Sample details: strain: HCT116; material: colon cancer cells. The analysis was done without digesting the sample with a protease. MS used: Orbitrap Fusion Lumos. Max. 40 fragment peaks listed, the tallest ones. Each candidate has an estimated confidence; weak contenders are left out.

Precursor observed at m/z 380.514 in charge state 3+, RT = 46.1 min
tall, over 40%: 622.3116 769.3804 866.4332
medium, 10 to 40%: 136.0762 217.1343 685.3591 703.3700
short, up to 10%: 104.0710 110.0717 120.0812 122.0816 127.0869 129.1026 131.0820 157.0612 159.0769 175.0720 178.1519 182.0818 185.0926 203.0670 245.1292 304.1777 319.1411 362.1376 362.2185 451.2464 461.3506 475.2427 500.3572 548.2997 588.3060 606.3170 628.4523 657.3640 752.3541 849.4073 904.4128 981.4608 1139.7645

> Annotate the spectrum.
182.0818 y1 +Y, 319.1411 y2 +H, 475.2427 y3 +R, 622.3116 y4 +F, 769.3804 y5 +F, 866.4332 y6 +P, 981.4608 y7 +D, 159.0769 b2 +AS, 752.3541 y5-NH3, 849.4073 y6-NH3, 131.0820 a2, 175.0720 internal SD-CO, 203.0670 internal SD, 217.1343 internal PF-CO, 245.1292 internal PF, 304.1777 internal FR, 451.2464 internal FFR, 548.2997 internal PFFR, 588.3060 internal FFRH, 685.3591 internal PFFRH, 110.0717 imm H, 120.0812 imm F, 136.0762 imm Y

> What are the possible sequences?
ASDPFFRHY
Match probability: 99%

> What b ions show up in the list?
b2.

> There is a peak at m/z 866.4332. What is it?
m/z 866.4332 is assigned as y6, that is, the last 6 residues (PFFRHY), charge 1+.

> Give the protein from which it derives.
GPN-loop GTPase 2 (GPN2, Q9H9Y4), residues 210 to 218.

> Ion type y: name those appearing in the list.
y1, y2, y3, y4, y5, y6 and y7.